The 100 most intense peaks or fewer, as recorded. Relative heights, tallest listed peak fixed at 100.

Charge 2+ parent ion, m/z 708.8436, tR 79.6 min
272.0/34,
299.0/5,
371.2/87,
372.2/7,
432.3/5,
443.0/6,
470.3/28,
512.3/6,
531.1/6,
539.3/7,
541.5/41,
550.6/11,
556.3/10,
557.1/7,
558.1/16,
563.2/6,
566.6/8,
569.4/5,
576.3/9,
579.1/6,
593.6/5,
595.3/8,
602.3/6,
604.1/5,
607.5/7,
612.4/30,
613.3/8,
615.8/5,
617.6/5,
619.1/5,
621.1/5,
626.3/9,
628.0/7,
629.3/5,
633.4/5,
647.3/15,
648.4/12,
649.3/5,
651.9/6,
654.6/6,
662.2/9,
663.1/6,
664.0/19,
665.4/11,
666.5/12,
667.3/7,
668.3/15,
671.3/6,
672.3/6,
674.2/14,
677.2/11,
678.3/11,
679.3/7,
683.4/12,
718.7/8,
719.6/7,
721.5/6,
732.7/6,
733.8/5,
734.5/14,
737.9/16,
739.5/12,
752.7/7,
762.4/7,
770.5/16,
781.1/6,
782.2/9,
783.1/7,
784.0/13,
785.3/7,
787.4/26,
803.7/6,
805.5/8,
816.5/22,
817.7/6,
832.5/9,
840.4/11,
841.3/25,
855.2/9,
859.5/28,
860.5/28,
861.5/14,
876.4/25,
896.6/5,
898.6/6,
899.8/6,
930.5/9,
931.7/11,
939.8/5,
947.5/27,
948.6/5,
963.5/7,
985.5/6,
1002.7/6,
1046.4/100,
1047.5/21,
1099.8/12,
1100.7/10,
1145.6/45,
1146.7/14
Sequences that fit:
  [+42.0106]-MEESGASAAAVVPR | 0.99
Mods: acetylation on the N-terminus
Theoretical neutral mass: 1415.6715 Da
Error: +0.8 ppm
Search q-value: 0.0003
Observed mass: 1415.673 Da
Labelled peaks: [(272.0, "y2"), (371.2, "y3"), (372.2, "y3 isotope"), (432.3, "b3"), (470.3, "y4"), (541.5, "y5"), (558.1, "b5-H2O or y12++"), (576.3, "b5"), (612.4, "y6"), (613.3, "y6 isotope"), (629.3, "b6-H2O"), (647.3, "b6"), (666.5, "y7-NH3"), (683.4, "y7"), (770.5, "y8"), (787.4, "b8-H2O"), (805.5, "b8"), (876.4, "b9"), (898.6, "y10"), (947.5, "b10"), (948.6, "b10 isotope"), (985.5, "y11"), (1046.4, "b11"), (1047.5, "b11 isotope"), (1145.6, "b12"), (1146.7, "b12 isotope")]

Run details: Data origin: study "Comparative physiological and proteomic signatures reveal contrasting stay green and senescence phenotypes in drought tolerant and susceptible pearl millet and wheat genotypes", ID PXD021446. Species in the dataset: Triticum aestivum and [Pennisetum] glaucum subsp. monodii. SDS/phenol protein extraction, SDS-PAGE pre-fractionation, in-gel trypsin digestion; 1 µg peptides on EASY-Spray C18 50 cm column, 90 min gradient, nESI-MS/MS on LTQ Orbitrap Elite, top-20 CID data-dependent acquisition; NSAF label-free quantification. Experimental condition: extract: total protein, SDS-PAGE pre-fractionated, in-gel tryptic digest. The digestion used trypsin. Instrument = LTQ Orbitrap Elite; fragmentation = CID. MS2 resolution: low (0.5 m/z tolerance).